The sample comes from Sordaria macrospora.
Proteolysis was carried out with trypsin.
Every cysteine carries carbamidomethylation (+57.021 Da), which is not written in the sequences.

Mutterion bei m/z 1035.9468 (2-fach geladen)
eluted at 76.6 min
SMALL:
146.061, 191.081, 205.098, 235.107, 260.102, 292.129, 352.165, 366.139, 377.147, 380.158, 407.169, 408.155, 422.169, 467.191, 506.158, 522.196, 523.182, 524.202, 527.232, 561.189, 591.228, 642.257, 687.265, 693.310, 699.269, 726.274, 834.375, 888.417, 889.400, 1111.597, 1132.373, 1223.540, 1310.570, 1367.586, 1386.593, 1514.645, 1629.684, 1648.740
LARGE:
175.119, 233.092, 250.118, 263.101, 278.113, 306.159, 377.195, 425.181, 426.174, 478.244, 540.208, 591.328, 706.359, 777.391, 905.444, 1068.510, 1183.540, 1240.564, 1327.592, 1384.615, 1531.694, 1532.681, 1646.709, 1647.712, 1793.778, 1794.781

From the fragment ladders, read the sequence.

The precursor has m/z 1035.9468 and charge 2+, which gives a neutral mass of 2069.879 Da.

y-ion series, C-terminus onward, starting at 19.018 (water plus a proton):
y1 175.119: +156.101 = R
y2 306.159: +131.040 = M
y3 377.195: +71.036 = A
y4 478.244: +101.049 = T
y5 591.328: +113.084 = L/I
y6 706.359: +115.031 = D
y7 777.391: +71.032 = A
y8 905.444: +128.053 = Q
y9 1068.510: +163.066 = Y
y10 1183.540: +115.030 = D
y11 1240.564: +57.024 = G
y12 1327.592: +87.028 = S
y13 1384.615: +57.023 = G
y14 1531.694: +147.079 = F
y15 1646.709: +115.015 = D
y16 1793.778: +147.069 = F
Remainder from the last y ion to MH+: 277.11 = a gap that could be N + Y

b series from the N-terminal end, starting value H+ (1.007):
b2 278.113: +277.106 = a gap that could be N + Y
b3 425.181: +147.068 = F
b4 540.208: +115.027 = D

Combined: <gap 277.106>FDFGSGDYQADLTAMR. These steps give only the mass of each gap. L stands for leucine or isoleucine, which have the same mass.

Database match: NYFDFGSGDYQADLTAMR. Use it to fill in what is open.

277.106: NY, 277.106 by calculation
Its calculated mass is 2069.879 Da, and the precursor gives 2069.879.

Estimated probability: 99%
Labelled peaks: 175.119 = y1 | 205.098 = internal FG | 235.107 = internal FD-CO | 250.118 = a2 | 260.102 = b2-H2O | 263.101 = internal FD | 278.113 = b2 | 292.129 = internal YQ | 306.159 = y2 | 377.195 = y3 | 407.169 = b3-H2O | 408.155 = b3-NH3 | 425.181 = b3 | 467.191 = internal FDFG | 478.244 = y4 | 522.196 = b4-H2O | 523.182 = b4-NH3 | 540.208 = b4 | 591.328 = y5 | 706.359 = y6 | 777.391 = y7 | 888.417 = y8-NH3 | 905.444 = y8 | 1068.510 = y9 | 1183.540 = y10 | 1223.540 = y11-NH3 | 1240.564 = y11 | 1310.570 = y12-NH3 | 1327.592 = y12 | 1367.586 = y13-NH3 | 1384.615 = y13 | 1514.645 = y14-NH3 | 1531.694 = y14 | 1629.684 = y15-NH3 | 1646.709 = y15 | 1647.712 = y15+i | 1793.778 = y16 | 1794.781 = y16+i